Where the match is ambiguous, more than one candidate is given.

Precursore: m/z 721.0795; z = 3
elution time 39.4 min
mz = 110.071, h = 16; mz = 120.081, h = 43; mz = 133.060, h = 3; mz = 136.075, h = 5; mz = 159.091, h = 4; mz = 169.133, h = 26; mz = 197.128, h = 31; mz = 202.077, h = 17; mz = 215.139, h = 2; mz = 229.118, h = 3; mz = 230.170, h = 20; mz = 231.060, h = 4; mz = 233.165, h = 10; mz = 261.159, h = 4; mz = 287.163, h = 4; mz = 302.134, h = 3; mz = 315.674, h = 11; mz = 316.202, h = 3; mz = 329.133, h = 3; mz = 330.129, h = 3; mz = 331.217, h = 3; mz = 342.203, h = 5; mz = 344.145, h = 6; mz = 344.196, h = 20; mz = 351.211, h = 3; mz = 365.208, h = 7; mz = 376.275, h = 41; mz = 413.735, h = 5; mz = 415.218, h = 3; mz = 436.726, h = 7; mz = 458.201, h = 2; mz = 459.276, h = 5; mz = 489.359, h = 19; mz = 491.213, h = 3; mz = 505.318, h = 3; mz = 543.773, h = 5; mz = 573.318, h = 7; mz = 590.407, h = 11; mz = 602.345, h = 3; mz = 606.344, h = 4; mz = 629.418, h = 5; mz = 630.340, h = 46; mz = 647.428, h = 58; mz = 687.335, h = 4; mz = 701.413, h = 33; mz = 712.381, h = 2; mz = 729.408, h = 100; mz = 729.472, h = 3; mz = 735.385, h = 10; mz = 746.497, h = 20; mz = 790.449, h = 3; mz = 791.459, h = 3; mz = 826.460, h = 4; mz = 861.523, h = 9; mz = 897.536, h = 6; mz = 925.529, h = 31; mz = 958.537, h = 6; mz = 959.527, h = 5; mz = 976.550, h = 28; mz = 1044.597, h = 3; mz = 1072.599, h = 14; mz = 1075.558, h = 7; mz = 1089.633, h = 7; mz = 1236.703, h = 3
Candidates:
#1 [TMT6plex]-TQNGVPVFLN[Deamidated]DVGTLK[TMT6plex], near certain
Elemental formula: C92[13C]8H163N21[15N]2O29
Calculated monoisotopic mass: 2160.2196 Da
Error: -1.4 ppm
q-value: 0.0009
Source protein: Efflux RND transporter permease subunit (EU348_05800, A0A411DK41)
Position in protein: 245-260
Observed mass: 2160.217 Da
Residues whose order the peaks leave open: none
Peak assignments: 120.081 -> immonium F; 169.133 -> internal VP-CO; 197.128 -> internal VP; 215.139 -> internal TL; 229.118 -> internal LN[Deamidated]; 230.170 -> tag ion; 231.060 -> internal N[Deamidated]D; 233.165 -> internal FL-CO; 261.159 -> internal FL; 330.129 -> internal N[Deamidated]DV; 331.217 -> b1; 344.145 -> internal LN[Deamidated]D; 344.196 -> internal PVF; 376.275 -> y1; 459.276 -> b2; 489.359 -> y2; 491.213 -> internal FLN[Deamidated]D; 573.318 -> b3; 590.407 -> y3; 602.345 -> a4; 629.418 -> y4-H2O; 630.340 -> b4; 647.428 -> y4; 687.335 -> internal PVFLN[Deamidated]D; 701.413 -> a5; 712.381 -> b5-NH3; 729.408 -> b5; 729.472 -> y5-NH3; 746.497 -> y5; 826.460 -> b6; 861.523 -> y6; 897.536 -> a7; 925.529 -> b7; 958.537 -> y7-H2O; 959.527 -> y7-NH3; 976.550 -> y7; 1044.597 -> a8; 1072.599 -> b8; 1089.633 -> y8; 1236.703 -> y9

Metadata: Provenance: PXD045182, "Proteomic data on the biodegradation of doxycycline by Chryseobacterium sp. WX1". Sampled organism(s): Chryseobacterium sp. P567. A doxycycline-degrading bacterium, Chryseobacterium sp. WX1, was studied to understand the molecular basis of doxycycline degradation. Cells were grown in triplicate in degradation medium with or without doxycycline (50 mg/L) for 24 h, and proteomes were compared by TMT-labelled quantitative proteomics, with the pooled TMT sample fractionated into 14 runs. Experimental condition: strain: WX1; material: cells; time: 24 h; medium: doxycycline degradation medium. Proteins were subjected to digestion with trypsin. Fragmentation: HCD; instrument: Orbitrap Exploris 480.